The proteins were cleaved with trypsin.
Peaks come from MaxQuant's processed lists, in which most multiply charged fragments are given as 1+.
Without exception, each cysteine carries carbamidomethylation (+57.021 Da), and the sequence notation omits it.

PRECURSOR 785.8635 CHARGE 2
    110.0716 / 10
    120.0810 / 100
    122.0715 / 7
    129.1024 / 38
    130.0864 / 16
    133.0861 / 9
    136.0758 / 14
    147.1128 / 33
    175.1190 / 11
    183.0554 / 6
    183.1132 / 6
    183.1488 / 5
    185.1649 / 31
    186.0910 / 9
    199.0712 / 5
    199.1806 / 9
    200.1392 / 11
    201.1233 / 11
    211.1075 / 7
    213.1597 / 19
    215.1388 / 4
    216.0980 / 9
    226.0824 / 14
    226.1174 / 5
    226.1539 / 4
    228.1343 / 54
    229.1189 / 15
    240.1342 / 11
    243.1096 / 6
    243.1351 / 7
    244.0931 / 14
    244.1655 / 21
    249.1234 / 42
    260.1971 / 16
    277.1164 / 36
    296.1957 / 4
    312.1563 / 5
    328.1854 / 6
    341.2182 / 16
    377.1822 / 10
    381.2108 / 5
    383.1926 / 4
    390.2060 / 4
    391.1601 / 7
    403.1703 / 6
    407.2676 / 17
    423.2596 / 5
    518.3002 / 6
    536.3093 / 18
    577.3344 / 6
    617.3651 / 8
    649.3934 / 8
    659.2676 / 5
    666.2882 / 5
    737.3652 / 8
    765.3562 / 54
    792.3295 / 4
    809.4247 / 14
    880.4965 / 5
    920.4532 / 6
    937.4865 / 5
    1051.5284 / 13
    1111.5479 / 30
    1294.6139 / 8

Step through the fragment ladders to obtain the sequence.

The neutral mass calculated from the precursor m/z 785.8635 and charge 2+ is 1569.712 Da.

y ions: C-terminus first, starting mass water plus a proton (19.018):
y1 147.1128: +128.0950 = K
y2 260.1971: +113.0843 = L/I
y3 407.2676: +147.0705 = F
y4 536.3093: +129.0417 = E
y5 649.3934: +113.0841 = L/I
y6 809.4247: +160.0313 = C(+57.02)
y7 937.4865: +128.0618 = Q
y8 1051.5284: +114.0419 = N
y10 1294.6139: +243.0855 = a gap that could be D + Q, or E + N, or G + W
From the end of the y ladder to the whole peptide (MH+): 276.11 = a gap that could be E + F

The b-ion series, read from the N-terminus, with a start of 1.007 (one proton):
b2 277.1164: +276.1091 = a gap that could be E + F
b3 391.1601: +114.0437 = N

Joining the ladders at b 391.1601 and y 1051.5284: 129.04 = E

Together the steps give [276.1091]NENQCLEFLK, with each open stretch written as its mass. Leu and Ile weigh the same, so both are written L.

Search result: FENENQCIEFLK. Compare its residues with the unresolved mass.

- FE: calculated 276.111, observed 276.1091
Total: 1569.713 Da calculated, 1569.712 Da from the precursor.

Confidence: 99%
What each peak is: 147.1128 -> y1; 260.1971 -> y2; 407.2676 -> y3; 536.3093 -> y4; 649.3934 -> y5; 809.4247 -> y6; 937.4865 -> y7; 1051.5284 -> y8; 1294.6139 -> y10; 277.1164 -> b2; 391.1601 -> b3; 129.1024 -> y1-H2O; 130.0864 -> y1-NH3; 518.3002 -> y4-H2O; 920.4532 -> y7-NH3; 249.1234 -> a2; 390.2060 -> int(IEF); 120.0810 -> Imm-F